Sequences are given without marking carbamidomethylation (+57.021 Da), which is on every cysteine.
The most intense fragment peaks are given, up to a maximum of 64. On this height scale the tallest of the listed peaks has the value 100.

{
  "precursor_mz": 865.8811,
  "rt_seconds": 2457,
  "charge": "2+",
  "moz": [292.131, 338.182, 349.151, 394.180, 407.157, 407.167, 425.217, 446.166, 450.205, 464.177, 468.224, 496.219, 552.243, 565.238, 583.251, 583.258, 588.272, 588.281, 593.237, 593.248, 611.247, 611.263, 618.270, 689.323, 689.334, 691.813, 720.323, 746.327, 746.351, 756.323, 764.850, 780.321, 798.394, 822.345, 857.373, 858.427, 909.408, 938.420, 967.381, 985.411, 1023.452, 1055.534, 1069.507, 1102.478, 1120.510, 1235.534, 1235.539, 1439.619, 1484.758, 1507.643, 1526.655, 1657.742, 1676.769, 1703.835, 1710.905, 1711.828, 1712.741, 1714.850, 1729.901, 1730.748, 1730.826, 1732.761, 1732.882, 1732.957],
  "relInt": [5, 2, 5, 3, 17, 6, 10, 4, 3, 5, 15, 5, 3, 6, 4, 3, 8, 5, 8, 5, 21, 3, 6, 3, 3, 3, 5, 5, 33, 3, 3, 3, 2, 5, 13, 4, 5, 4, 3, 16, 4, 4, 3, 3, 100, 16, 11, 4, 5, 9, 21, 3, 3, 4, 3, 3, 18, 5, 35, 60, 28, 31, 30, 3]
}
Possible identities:
#1 GFSGFDPNYGTYSYR [99%]
Formula: C80H103N19O25
Theoretical neutral mass: 1729.7372 Da
Neutral mass: 1729.748 Da
Order not fixed by the main ion series: G1-F2, Y14-R15
What each peak is: 292.13 [b3]; 338.18 [y2]; 349.15 [b4]; 407.16 [int. SGFD]; 425.22 [y3]; 468.22 [a5]; 496.22 [b5]; 552.24 [y9-NH3 2+]; 583.25 [a6]; 588.28 [y4]; 593.24 [b6-H2O]; 611.25 [b6]; 618.27 [y10 2+]; 689.32 [y5]; 691.81 [y11 2+]; 720.32 [y12 2+]; 746.35 [y6]; 822.35 [b8]; 857.37 [precursor-NH3 2+]; 909.41 [y7]; 967.38 [b9-H2O]; 985.41 [b9]; 1023.45 [y8]; 1102.48 [y9-H2O]; 1120.51 [y9]; 1235.53 [y10]; 1439.62 [y12]; 1526.66 [y13]; 1730.75 [precursor]

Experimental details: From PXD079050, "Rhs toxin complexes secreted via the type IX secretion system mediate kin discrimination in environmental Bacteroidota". The sample originates from Chryseobacterium nematophagum. Recorded for this sample: material: culture supernatant (secreted proteins); time: overnight culture; extract: TCA precipitation. The proteins underwent trypsin digestion. The instrument used was timsTOF HT.